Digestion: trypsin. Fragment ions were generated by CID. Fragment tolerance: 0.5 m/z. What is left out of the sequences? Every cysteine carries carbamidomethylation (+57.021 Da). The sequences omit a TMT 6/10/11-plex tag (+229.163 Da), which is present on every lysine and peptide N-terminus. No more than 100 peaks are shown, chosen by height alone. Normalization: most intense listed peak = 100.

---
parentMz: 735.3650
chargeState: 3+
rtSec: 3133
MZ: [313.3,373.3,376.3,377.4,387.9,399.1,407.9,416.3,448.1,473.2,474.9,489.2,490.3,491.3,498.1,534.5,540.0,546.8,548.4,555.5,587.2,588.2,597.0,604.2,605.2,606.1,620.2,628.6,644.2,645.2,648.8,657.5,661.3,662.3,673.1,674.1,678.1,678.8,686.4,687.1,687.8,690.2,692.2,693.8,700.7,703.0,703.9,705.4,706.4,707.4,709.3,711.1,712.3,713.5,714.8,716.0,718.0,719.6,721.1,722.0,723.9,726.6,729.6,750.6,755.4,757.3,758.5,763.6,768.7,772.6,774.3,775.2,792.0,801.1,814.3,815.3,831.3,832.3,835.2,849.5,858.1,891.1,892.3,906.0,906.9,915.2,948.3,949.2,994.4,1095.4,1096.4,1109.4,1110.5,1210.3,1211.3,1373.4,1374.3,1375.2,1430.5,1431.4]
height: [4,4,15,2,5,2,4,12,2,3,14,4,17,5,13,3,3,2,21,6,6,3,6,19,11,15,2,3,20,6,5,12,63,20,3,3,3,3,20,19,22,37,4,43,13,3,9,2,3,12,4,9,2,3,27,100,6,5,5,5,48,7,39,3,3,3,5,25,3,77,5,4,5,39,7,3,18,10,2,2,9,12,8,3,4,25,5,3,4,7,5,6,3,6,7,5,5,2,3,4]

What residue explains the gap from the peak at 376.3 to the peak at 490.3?
Difference 114.0, in line with asparagine (N) (residue mass 114.0).

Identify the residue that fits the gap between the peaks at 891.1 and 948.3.
Subtraction gives 57.2, which matches the residue mass of glycine (G) (57.0).

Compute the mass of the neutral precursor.
Using (m/z − 1.00728) × 3, the mass is 2203.073 Da.

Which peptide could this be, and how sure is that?
GASCSAQGFDYGLGNNK
How sure: 0.99

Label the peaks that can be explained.
376.3 [y1+], 377.4 [y1+ M+1], 416.3 [y6++], 474.9 [b8++], 490.3 [y2+], 491.3 [y2+ M+1], 498.1 [y7++], 548.4 [b9++], 604.2 [y3+], 606.1 [b10++], 644.2 [y4-NH3+], 645.2 [y4-NH3+ M+1], 657.5 [y10++], 661.3 [y4+], 662.3 [y4+ M+1], 692.2 [b5+], 716.0 [b12++], 729.6 [precursor-H2O+++], 763.6 [b13-H2O++ or b6+], 772.6 [b13++], 774.3 [y5+], 801.1 [b14++], 831.3 [y6+], 832.3 [y6+ M+1], 858.1 [b15++], 891.1 [b7+], 892.3 [b7+ M+1], 915.2 [b16++ or y15-H2O++], 948.3 [b8+], 949.2 [b8+ M+1], 994.4 [y7+], 1095.4 [b9+], 1096.4 [b9+ M+1], 1109.4 [y8+], 1110.5 [y8+ M+1], 1210.3 [b10+], 1430.5 [b12+]

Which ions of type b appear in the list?
b5, b7, b8, b9, b10, b12, b13, b14 and b15.